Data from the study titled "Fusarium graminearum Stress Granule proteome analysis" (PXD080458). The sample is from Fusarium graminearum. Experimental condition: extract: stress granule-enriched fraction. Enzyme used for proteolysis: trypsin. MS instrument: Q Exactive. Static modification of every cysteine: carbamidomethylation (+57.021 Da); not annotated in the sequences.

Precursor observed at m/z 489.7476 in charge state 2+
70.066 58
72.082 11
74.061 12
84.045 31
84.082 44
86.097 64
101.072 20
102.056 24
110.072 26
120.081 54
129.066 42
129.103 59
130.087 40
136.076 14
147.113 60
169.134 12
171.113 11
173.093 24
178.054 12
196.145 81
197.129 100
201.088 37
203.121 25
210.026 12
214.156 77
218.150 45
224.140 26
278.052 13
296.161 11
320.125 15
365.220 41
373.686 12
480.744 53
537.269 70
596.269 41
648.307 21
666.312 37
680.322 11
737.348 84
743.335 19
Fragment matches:
147.11 y1
218.15 y2
365.22 y3
537.27 y5
666.31 y6
737.35 y7
129.10 y1-H2O
130.09 y1-NH3
648.31 y6-H2O
224.14 b2-H2O
296.16 b3-NH3
596.27 b6-H2O
743.34 b7-H2O
101.07 a1
214.16 a2
480.74 prec-H2O²⁺
173.09 internal AE-CO
201.09 internal AE
320.13 internal GDF
84.05 imm. E-H2O
84.08 imm. K-NH3
86.10 imm. L/I
102.06 imm. E
120.08 imm. F
Potential peptides:
  QIAEGDFAK: 0.99
PTMs: none; Elemental formula: C43H67N11O15; Theoretical neutral mass: 977.4818 Da; Precursor error: -1.2 ppm; Intensity explained: 69%; Backbone bonds with an ion: 6 of 8; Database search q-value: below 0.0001; Residues the ladder does not order: Q1-I2, G5-D6